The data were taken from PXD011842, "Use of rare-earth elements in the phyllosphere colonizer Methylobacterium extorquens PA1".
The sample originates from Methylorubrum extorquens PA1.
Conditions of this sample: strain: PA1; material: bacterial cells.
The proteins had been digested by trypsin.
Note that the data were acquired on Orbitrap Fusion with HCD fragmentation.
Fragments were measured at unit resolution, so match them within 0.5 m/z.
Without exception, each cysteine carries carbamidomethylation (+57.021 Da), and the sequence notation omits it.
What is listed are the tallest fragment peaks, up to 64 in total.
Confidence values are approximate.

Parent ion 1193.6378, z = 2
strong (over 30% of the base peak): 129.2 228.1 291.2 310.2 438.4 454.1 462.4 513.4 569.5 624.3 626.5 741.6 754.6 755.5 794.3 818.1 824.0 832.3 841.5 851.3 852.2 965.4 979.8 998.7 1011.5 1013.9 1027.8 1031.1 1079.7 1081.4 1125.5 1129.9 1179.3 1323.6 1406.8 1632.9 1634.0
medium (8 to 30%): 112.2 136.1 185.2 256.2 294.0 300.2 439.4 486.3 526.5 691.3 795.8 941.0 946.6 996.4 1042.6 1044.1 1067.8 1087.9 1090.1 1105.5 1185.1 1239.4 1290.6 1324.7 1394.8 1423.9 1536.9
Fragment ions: 291.2 -> y3; 438.4 -> y4; 624.3 -> y5; 794.3 -> y7; 1079.7 -> y10; 1323.6 -> y12; 1632.9 -> y15; 1031.1 -> y19^2; 1087.9 -> y20^2; 454.1 -> b4; 569.5 -> b5; 626.5 -> b6; 754.6 -> b7; 129.2 -> y1-H2O; 946.6 -> b9-H2O; 1290.6 -> b12-NH3; 185.2 -> a2; 439.4 -> y4 13C; 755.5 -> b7 13C; 1324.7 -> y12 13C
Assignment: LVLKDGQPIVEDGEVVAWFSGK 99%
Molecular formula: C110H172N26O33; Calculated monoisotopic mass: 2385.2580 Da; Mass error: +1.3 ppm; Explained intensity: 34%; Bonds covered: 12 of 21; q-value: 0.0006; Protein match: Formylmethanofuran dehydrogenase subunit A (Mext_1826, A0ABF7PFH0); Precursor neutral mass: 2385.261 Da; Order not fixed by the main ion series: L1-V2, P8-V10, E11-D12, G13-V15, V16-A17, S20-K22